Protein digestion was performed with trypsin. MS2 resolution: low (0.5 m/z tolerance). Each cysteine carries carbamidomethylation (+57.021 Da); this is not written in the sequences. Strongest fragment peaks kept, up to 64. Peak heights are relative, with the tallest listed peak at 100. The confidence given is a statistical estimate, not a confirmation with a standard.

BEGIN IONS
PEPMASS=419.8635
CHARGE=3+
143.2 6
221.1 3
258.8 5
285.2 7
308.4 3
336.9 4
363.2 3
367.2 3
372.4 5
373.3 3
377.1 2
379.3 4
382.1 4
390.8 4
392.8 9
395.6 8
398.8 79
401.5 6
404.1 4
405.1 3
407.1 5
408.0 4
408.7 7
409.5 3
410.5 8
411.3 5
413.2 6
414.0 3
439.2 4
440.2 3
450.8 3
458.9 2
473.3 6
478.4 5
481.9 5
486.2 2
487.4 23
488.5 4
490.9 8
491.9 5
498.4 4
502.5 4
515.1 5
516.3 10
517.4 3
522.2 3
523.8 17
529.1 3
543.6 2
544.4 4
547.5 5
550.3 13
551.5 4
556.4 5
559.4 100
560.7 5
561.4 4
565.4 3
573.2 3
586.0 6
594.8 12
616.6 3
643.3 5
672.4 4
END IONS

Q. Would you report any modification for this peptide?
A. Yes, as follows: oxidation on M2.

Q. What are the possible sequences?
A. HM[Oxidation]PGFGVHTMK
Probability correct: 99%

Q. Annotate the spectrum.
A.
285.2	b2
379.3	y3
382.1	b3
410.5	y7^2
439.2	b4
487.4	y9^2
516.3	y4
517.4	y4 M+1
643.3	b6
672.4	y6

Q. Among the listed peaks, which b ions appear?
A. b2, b3, b4 and b6.

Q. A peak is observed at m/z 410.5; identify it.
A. The peak at m/z 410.5 is y7^2: the last 7 residues (FGVHTMK), charge 2+.

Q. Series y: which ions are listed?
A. y3, y4, y6, y7 and y9.

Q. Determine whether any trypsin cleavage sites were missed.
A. None present.